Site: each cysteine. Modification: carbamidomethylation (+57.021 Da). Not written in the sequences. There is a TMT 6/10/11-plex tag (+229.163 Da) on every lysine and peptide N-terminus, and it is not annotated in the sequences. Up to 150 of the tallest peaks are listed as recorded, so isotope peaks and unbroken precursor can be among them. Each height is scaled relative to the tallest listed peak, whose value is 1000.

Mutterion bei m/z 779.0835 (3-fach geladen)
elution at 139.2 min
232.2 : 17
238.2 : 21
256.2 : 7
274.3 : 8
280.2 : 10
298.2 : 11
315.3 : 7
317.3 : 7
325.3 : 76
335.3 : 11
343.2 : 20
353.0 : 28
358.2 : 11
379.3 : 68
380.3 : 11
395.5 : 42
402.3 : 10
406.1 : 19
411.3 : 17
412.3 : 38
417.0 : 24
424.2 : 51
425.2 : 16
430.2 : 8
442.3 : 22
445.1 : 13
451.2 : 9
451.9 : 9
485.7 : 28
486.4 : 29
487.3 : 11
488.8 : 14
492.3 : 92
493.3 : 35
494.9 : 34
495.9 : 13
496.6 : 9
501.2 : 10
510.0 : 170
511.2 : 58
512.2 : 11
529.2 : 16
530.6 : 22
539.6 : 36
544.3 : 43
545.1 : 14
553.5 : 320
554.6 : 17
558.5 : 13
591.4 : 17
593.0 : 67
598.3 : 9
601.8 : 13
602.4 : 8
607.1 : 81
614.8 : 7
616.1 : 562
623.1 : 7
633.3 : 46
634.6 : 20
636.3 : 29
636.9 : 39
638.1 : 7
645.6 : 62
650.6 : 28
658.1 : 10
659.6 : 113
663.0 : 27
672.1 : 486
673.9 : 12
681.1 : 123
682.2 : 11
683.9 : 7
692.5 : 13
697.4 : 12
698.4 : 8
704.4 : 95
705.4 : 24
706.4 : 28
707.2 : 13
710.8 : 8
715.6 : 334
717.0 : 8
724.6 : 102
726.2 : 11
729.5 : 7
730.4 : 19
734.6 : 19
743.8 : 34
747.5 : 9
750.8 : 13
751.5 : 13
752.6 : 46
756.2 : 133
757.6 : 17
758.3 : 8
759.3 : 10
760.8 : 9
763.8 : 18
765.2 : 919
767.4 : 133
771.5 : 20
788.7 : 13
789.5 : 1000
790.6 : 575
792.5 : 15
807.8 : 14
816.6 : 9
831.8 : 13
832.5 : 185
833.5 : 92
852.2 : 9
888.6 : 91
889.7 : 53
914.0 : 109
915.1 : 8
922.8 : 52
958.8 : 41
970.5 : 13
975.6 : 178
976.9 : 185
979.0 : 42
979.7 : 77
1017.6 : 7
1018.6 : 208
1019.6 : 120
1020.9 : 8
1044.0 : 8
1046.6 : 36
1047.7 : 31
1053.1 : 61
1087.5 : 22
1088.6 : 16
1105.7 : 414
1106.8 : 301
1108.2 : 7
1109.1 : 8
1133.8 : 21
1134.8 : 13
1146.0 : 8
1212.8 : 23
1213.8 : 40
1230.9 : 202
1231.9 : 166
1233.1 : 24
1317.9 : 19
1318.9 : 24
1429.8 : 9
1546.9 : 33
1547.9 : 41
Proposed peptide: QQFAQWSPSASVPTVIFGR
Confidence: 0.99
Intensity explained: 76%
Bonds covered: 13 of 18
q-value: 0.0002
Protein's organism: Paratrimastix pyriformis
Residues the ladder does not order: Q1-Q2, P13-V15, F17-R19
Fragment annotation:
- y3, 379.3
- y3 13C, 380.3
- b2, 486.4
- b2 13C, 487.3
- y4, 492.3
- y4 13C, 493.3
- b6^2, 510.0
- b7^2, 553.5
- y12-18^2, 607.1
- y12^2, 616.1
- b3, 633.3
- b9^2, 645.6
- y13-18^2, 650.6
- y13^2, 659.6
- b10-18^2, 672.1
- b10^2, 681.1
- b4, 704.4
- b4 13C, 705.4
- b11-18^2, 715.6
- b11^2, 724.6
- y14^2, 752.6
- b12-18^2, 765.2
- y7-18, 771.5
- y7, 789.5
- y7 13C, 790.6
- b5, 832.5
- b5 13C, 833.5
- y8, 888.6
- y8 13C, 889.7
- b15-18^2 or b15-17^2, 914.0
- y9, 975.6
- b16^2, 979.0
- b6, 1018.6
- b6 13C, 1019.6
- y10, 1046.6
- b7, 1105.7
- b7 13C, 1106.8
- y11, 1133.8
- y11 13C, 1134.8
- y12-18, 1212.8
- y12, 1230.9
- y12 13C, 1231.9
- b12, 1546.9

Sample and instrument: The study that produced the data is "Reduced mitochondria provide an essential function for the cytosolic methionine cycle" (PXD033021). The sample under study is from Paratrimastix pyriformis. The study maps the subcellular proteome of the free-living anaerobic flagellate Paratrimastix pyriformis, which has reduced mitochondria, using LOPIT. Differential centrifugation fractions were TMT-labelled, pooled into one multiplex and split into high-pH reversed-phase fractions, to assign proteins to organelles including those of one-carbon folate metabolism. The digest was prepared with trypsin. Acquisition details: instrument Orbitrap Fusion, fragmentation CID. Fragment masses are of low resolution, good to about 0.5 m/z.